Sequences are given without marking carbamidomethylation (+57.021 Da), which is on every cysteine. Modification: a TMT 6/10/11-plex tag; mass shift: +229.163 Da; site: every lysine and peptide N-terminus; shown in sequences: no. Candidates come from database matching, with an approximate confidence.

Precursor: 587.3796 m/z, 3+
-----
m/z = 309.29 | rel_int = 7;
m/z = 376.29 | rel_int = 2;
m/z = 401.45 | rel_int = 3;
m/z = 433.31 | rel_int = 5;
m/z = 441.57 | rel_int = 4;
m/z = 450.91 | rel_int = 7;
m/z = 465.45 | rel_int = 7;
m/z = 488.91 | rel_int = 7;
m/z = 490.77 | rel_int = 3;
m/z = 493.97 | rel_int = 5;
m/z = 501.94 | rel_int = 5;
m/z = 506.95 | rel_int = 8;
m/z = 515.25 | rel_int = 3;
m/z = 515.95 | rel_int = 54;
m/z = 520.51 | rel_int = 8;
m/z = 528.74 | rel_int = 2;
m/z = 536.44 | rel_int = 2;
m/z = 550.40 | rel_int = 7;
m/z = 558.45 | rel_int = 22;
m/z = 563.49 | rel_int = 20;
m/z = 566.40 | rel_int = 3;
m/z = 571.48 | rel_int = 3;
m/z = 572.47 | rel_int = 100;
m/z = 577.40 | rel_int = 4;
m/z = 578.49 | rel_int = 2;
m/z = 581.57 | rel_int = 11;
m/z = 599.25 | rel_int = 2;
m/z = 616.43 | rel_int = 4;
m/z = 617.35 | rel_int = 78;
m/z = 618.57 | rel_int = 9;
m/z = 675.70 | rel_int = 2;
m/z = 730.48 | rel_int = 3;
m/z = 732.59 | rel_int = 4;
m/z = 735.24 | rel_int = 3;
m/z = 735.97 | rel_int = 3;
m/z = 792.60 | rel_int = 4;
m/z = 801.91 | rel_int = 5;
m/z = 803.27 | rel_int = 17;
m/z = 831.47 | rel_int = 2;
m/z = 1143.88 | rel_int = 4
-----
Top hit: KLTQTIPSGK
Assignment confidence: 99%
Could also be: -
Mods: only the fixed ones
Formula: C71[13C]12H145N16[15N]3O21
Explained intensity: 69%
Backbone bonds with an ion: 7 of 9
Protein match: 40S ribosomal protein S25 (PAPYR_1812, A0ABQ8UUD8)
Residues: 44-53
Species: Paratrimastix pyriformis
Observed mass: 1759.117 Da
Specificity: one end was not made by the enzyme
Order taken from the database: K1-T3
Fragment assignments:
572.47  b6++
617.35  y4
515.95  b5++
563.49  b6-H2O++
581.57  parent-H2O+++
520.51  y3
465.45  b4++
309.29  y4++
433.31  y2
1143.88  b6
730.48  y5
401.45  b3++
831.47  y6
376.29  y1

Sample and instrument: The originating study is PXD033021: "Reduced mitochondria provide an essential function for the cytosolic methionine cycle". Source organism: Paratrimastix pyriformis. Recorded for this sample: material: cells; tmt channels: differential centrifugation subcellular fractions (LOPIT). The protein sample was treated with trypsin for digestion. The peptide ions were fragmented by CID; the mass spectrometer was Orbitrap Fusion. Fragment m/z values are accurate only to about 0.5.